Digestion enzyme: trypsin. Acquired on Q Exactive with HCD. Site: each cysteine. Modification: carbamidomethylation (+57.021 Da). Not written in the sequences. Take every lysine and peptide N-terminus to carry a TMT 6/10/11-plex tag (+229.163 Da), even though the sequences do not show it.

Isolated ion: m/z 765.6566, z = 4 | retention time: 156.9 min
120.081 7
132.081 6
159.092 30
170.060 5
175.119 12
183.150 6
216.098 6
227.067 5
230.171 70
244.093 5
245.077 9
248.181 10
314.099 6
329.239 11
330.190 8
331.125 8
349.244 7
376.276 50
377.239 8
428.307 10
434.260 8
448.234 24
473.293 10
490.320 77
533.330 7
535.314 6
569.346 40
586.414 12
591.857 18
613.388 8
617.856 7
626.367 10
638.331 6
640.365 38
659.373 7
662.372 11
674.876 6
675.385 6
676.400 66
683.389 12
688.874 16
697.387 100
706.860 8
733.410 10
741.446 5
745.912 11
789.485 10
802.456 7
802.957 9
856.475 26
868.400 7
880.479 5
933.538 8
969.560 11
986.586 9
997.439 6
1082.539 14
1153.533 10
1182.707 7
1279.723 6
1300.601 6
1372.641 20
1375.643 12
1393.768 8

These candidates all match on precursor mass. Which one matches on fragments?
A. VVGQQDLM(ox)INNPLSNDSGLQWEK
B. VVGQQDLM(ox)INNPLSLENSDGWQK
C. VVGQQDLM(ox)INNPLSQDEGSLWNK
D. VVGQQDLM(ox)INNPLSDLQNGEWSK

Chosen: C (VVGQQDLM(ox)INNPLSQDEGSLWNK). Matched b and y ions per candidate: 7 for A, 7 for B, 11 for C and 7 for D.

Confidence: fairly confident
Fragment matches: 376.276 -> y1, 490.320 -> y2, 676.400 -> y3, 789.485 -> y4, 933.538 -> y6, 329.239 -> b1, 428.307 -> b2, 613.388 -> b4, 741.446 -> b5, 856.475 -> b6, 969.560 -> b7, 473.293 -> y2-NH3, 659.373 -> y3-NH3, 330.190 -> y3-NH3 2+, 1279.723 -> b10-CH4SO, 1393.768 -> b11-CH4SO, 331.125 -> int(SQD), 159.092 -> W immonium, 230.171 -> tag ion